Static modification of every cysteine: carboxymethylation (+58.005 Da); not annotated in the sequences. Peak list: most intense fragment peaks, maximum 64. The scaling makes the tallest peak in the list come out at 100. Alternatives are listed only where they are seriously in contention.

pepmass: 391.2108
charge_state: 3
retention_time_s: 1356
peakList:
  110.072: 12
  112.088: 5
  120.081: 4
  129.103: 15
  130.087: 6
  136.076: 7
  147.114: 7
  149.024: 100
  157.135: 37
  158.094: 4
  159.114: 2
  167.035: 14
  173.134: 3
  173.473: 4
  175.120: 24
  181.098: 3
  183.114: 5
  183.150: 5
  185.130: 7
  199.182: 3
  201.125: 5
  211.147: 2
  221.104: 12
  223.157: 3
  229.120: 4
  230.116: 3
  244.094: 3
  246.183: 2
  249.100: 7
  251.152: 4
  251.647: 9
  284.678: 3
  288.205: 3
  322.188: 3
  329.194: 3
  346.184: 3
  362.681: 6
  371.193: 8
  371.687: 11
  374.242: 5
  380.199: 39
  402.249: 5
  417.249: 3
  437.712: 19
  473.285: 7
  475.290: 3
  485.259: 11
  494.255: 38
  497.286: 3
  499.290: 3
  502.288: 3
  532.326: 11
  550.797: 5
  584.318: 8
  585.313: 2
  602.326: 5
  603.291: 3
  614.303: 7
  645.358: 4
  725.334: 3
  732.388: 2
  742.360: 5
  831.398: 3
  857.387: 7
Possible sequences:
  ALLDQEGNRR	99%
Modified residues: none | Calculated monoisotopic mass: 1170.6105 Da | Share of listed intensity explained: 45% | Bonds covered: 6 of 9 | Protein match: RAS guanyl-releasing protein 2 (Rasgrp2, Q9QUG9) | Protein positions: 105-114 | Stretches of unproven order: Q5-E6, G7-R9
Fragment assignments:
112.088  imm R-NH3
157.135  a2
158.094  y1-NH3
175.120  y1
185.130  b2
201.125  internal LD-CO
229.120  internal LD
244.094  internal DQ
251.647  y4 2+
371.193  y6-H2O 2+
371.687  y6-NH3 2+
380.199  y6 2+
437.712  y7 2+
485.259  y4-NH3
494.255  y8 2+
502.288  y4
550.797  y9 2+
614.303  y5-NH3
742.360  y6-NH3
857.387  y7-NH3
Probably mixed in: KLQEAEANLR (3+, m/z 391.22): y2 288.205, y3 402.249, y4 473.285, b4 499.290, y5 602.326

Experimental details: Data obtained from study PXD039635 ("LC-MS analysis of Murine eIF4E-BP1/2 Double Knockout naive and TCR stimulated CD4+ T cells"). The sample was sourced from Mus musculus. The sample: material: CD4+ T cells. Enzymatic digestion was performed using trypsin. Instrument = Orbitrap Fusion.